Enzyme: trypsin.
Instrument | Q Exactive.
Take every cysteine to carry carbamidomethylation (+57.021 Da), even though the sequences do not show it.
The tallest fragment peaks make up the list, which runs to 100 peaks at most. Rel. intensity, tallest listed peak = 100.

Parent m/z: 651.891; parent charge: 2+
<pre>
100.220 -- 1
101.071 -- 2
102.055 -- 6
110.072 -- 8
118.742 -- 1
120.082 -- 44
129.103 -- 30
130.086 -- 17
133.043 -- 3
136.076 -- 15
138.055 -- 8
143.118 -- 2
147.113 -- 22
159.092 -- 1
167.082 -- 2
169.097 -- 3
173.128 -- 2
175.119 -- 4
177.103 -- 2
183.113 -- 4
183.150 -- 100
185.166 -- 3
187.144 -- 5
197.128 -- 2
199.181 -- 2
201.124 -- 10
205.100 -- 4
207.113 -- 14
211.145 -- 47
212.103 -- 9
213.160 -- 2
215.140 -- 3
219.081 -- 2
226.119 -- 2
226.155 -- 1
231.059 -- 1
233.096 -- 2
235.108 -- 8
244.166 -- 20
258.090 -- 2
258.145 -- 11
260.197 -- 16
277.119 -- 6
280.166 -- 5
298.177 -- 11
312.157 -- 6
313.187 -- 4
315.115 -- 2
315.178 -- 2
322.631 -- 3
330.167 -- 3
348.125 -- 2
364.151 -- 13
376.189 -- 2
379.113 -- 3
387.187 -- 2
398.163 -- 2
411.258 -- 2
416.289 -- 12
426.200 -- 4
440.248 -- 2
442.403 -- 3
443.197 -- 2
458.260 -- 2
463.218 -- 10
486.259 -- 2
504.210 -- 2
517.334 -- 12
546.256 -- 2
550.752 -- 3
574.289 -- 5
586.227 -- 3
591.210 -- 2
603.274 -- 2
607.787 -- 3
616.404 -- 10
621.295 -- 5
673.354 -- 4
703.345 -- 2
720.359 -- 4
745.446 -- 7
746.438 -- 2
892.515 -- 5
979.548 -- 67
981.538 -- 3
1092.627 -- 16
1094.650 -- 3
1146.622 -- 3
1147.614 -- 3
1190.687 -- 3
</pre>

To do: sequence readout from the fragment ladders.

Precursor record: m/z 651.891 | charge 2+ | neutral mass 1301.767 Da.

y series, reading in from the C-terminus, initial value water plus a proton (19.018):
y1 147.113: +128.095 = K
y2 260.197: +113.084 = L/I
y 416.289: +156.092 = a gap, perhaps R, or G + V
y 517.334: +101.045 = T
y 616.404: +99.070 = V
y 745.446: +129.042 = E
y 892.515: +147.069 = F
y 979.548: +87.033 = S
y 1092.627: +113.079 = L/I
How far from the last y ion to MH+? 210.15 = a gap, perhaps L/I + P

b fragments, read from the N-terminus, starting with one proton (1.007):
b2 211.145: +210.138 = a gap, perhaps L/I + P
b4 411.258: +200.113 = a gap, perhaps L/I + S, or T + V

From these steps alone: <gap 210.138>LSFEVT<gap 156.092>LK. L stands for leucine or isoleucine, which have the same mass.

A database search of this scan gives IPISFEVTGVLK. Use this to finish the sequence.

210.138 = IP (calculated 210.137)
156.092 = GV (calculated 156.090)
Total: 1301.759 Da calculated, 1301.767 Da from the precursor.

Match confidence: firm
Matched peaks: {"102.055": "immonium E", "120.082": "immonium F", "129.103": "y1-H2O", "130.086": "y1-NH3", "147.113": "y1", "173.128": "IS-CO internal", "183.113": "IS-H2O internal", "183.150": "a2", "185.166": "VL-CO internal", "201.124": "IS internal", "207.113": "SF-CO internal", "211.145": "b2", "213.160": "VL internal", "235.108": "SF internal", "258.145": "VTG internal", "260.197": "y2", "277.119": "FE internal", "280.166": "PIS-H2O internal", "298.177": "PIS internal", "312.157": "EVT-H2O internal", "330.167": "EVT internal", "364.151": "SFE internal", "376.189": "FEV internal", "387.187": "EVTG internal", "411.258": "b4", "416.289": "y4", "463.218": "SFEV internal", "517.334": "y5", "574.289": "PISFE internal", "616.404": "y6", "673.354": "PISFEV internal", "745.446": "y7", "892.515": "y8", "979.548": "y9", "1092.627": "y10"}